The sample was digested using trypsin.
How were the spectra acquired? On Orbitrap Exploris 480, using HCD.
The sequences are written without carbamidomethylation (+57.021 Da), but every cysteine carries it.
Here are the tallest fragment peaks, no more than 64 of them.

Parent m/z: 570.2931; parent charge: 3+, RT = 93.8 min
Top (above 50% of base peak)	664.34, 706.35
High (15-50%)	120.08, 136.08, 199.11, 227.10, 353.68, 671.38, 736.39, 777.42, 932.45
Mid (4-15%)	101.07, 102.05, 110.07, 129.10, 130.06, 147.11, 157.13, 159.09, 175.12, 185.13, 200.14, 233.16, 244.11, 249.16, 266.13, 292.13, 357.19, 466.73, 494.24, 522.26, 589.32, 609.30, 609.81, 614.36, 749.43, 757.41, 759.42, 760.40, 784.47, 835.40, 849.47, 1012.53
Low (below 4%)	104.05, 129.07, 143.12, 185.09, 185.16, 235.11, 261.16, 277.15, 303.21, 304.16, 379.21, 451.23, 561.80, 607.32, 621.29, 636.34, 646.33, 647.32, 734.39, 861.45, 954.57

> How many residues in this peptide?
It contains 15 residues.

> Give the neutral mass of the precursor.
1707.857 Da, from (m/z − 1.00728) × 3.

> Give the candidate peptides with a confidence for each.
HQLDLGIPEPSAFER
Chance of being right: 0.99

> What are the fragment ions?
imm Q 101.07, imm E 102.05, imm H 110.07, imm F 120.08, y1 175.12, int PS 185.09, int PE-CO 199.11, int PE 227.10, b2 266.13, y2 304.16, y6(2+) 353.68, b3 379.21, y3 451.23, y8(2+) 466.73, b4 494.24, b5 607.32, y5 609.30, a6 636.34, b6-H2O 646.33, b6-NH3 647.32, b6 664.34, y6 706.35, a7 749.43, b7-H2O 759.42, b7-NH3 760.40, b7 777.42, y7 835.40, y8 932.45
Probable second peptide in the scan: GAYLFELAEK [z=2] - b2 129.07, y1 147.11, b3 292.13, y5 589.32, y6 736.39, y7 849.47, y8 1012.53